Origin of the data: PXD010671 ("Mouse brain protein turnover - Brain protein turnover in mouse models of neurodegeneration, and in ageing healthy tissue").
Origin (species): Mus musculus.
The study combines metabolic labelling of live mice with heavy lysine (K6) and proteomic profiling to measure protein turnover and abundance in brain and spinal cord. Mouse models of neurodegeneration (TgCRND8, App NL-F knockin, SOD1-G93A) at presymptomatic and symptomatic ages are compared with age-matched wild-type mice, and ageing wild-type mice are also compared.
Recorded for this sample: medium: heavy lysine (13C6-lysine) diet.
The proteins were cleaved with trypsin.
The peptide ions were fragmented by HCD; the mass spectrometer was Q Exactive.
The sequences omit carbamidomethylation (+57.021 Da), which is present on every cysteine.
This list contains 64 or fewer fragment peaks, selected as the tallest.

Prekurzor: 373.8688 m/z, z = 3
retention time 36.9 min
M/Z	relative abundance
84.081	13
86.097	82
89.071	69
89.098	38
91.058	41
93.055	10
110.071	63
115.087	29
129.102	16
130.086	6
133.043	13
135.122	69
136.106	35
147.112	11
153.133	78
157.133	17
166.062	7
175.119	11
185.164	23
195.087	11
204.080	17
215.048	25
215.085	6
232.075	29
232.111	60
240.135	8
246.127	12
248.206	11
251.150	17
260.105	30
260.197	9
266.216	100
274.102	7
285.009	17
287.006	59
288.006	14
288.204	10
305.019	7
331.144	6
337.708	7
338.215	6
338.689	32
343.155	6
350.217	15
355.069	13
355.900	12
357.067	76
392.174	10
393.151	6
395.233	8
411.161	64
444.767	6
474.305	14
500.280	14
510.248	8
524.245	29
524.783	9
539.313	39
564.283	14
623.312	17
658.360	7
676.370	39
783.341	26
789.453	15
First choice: ACVIHGTDLK[+6.0201], 99%
PTMs: a heavy SILAC label on K10
Chemical formula: C41[13C]6H80N14O15S
Calculated monoisotopic mass: 1118.5850 Da
Matched intensity: 48%
Cleavages seen: 7 of 9
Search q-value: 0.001
Protein: Sodium/potassium-transporting ATPase subunit alpha-3 (Atp1a3, Q6PIC6)
Neutral mass: 1118.585 Da
Order not fixed by the main ion series: G6-D8
What each peak is: {"86.097": "L/I immonium", "110.071": "H immonium", "133.043": "C(cam) immonium", "135.122": "y1-H2O", "136.106": "y1-NH3", "153.133": "y1", "204.080": "a2", "232.075": "b2", "248.206": "y2-H2O", "266.216": "y2", "274.102": "internal GTD", "331.144": "b3", "338.689": "y6++", "350.217": "internal VIH", "395.233": "y7++", "411.161": "internal HGTD", "444.767": "y8++", "510.248": "internal CVIH", "524.783": "y9++", "539.313": "y5", "658.360": "y6-H2O", "676.370": "y6", "789.453": "y7"}